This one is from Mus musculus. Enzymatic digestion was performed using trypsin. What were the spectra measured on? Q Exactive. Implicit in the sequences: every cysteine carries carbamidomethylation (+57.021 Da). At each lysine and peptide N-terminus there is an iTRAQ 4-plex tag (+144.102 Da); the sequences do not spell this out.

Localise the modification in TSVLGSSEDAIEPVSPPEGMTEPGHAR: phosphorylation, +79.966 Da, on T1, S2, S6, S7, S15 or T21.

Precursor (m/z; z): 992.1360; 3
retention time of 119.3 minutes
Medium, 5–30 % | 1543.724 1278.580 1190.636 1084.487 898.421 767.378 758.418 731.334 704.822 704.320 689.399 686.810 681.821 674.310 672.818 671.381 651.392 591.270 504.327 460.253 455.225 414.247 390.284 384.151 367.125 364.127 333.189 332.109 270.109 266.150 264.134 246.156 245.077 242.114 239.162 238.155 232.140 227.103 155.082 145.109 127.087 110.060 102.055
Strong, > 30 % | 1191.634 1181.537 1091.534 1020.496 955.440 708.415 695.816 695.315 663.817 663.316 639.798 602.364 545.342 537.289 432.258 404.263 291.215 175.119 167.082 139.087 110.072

Placement on S15 fits y12^2 at 639.798, y9 at 955.440 and y11 at 1181.537; placement on T21 does not. The evidence from b9 at 1020.496 and b10 at 1091.534 fits S15 and not S7. Judged by b6 at 689.399, b9 at 1020.496 and b10 at 1091.534, the fit is to S15 and not to S6. The site is S15, that is, TSVLGSSEDAIEPVS(+79.97)PPEGMTEPGHAR.

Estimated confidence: probable, 90%
Matched peaks:
102.055 → imm E
110.072 → imm H
127.087 → int PG-CO
145.109 → tag ion
155.082 → int PG
175.119 → y1
227.103 → int EP
245.077 → int ED
246.156 → b1
332.109 → int SED
333.189 → b2
364.127 → int PVS(+79.97)
404.263 → a3
414.247 → b3-H2O
432.258 → b3
537.289 → y5
545.342 → b4
591.270 → y11^2
602.364 → b5
639.798 → y12^2
671.381 → b6-H2O
674.310 → y13-H3PO4^2
689.399 → b6
758.418 → b7-H2O
767.378 → y7
898.421 → y8
955.440 → y9
1020.496 → b9
1084.487 → y10
1091.534 → b10
1181.537 → y11
1278.580 → y12
1543.724 → y15-H3PO4